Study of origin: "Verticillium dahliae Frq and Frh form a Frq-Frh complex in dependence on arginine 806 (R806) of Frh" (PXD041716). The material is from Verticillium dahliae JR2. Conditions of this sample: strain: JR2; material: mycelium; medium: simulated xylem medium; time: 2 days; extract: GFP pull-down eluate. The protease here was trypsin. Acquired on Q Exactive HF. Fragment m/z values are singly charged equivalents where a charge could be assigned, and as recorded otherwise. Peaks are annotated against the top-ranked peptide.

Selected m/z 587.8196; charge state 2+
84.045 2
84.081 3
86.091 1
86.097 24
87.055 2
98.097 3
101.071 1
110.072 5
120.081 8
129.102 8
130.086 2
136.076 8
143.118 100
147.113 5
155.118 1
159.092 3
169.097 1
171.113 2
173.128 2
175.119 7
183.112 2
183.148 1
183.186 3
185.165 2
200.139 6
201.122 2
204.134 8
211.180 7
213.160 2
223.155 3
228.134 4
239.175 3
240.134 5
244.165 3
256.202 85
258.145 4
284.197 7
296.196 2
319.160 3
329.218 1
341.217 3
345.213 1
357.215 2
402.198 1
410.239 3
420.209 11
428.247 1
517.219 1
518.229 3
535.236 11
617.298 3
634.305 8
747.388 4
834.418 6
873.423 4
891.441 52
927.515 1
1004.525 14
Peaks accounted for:
y1 +K 147.113
y2 +G 204.134
y3 +D 319.160
y4 +T 420.209
y5 +D 535.236
y6 +V 634.305
y7 +L 747.388
y8 +S 834.418
y9 +G 891.441
y10 +L 1004.525
b1 +[Carbamidomethyl]-L 171.113
b2 +L 284.197
b3 +G 341.217
b4 +S 428.247
y1-H2O 129.102
y1-NH3 130.086
y4-H2O 402.198
y9-H2O 873.423
b4-H2O 410.239
a1 143.118
a2 256.202
internal-SL-CO 173.128
internal-SL-H2O 183.112
internal-LV-CO 185.165
internal-SL 201.122
internal-LV 213.160
internal-LGS-H2O 240.134
internal-LGS 258.145
internal-GSLV 357.215
immonium K-NH3 84.081
immonium L/I 86.097
Possible sequences:
  [Carbamidomethyl]-LLGSLVDTDGK | very likely
Modifications: carbamidomethylation on the N-terminus | Elemental formula: C50H87N13O19 | Calculated mass: 1173.6241 Da | Precursor error: +0.5 ppm | Share of listed intensity explained: 82% | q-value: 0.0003 | Observed mass: 1173.625 Da